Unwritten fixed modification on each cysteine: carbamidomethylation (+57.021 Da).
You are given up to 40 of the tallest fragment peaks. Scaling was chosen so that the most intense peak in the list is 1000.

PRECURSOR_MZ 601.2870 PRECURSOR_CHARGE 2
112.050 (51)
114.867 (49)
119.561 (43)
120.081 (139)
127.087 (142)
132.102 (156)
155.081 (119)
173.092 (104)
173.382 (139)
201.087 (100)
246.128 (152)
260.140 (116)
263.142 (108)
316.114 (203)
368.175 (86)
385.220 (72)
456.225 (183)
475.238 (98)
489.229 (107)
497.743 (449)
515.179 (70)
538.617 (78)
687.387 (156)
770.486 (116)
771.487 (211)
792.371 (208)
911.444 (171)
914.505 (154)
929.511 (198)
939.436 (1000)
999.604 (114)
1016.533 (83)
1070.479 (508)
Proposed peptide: GPASVHAGDFML
Match probability: 60%
Lower-ranked matches: none of these, probability 40%
Assignments: 939.44 [b10]; 1070.48 [b11]; 792.37 [b9]; 911.44 [a10]; 132.10 [y1]; 127.09 [a2]; 120.08 [Imm-F]; 155.08 [b2]; 263.14 [y2]

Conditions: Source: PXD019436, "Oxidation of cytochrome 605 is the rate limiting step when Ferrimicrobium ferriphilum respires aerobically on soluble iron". Sampled organism(s): Ferrimicrobium acidiphilum DSM 19497. The sample: strain: DSM 19497; material: cells. enzyme=trypsin. Measured on Orbitrap Fusion (HCD).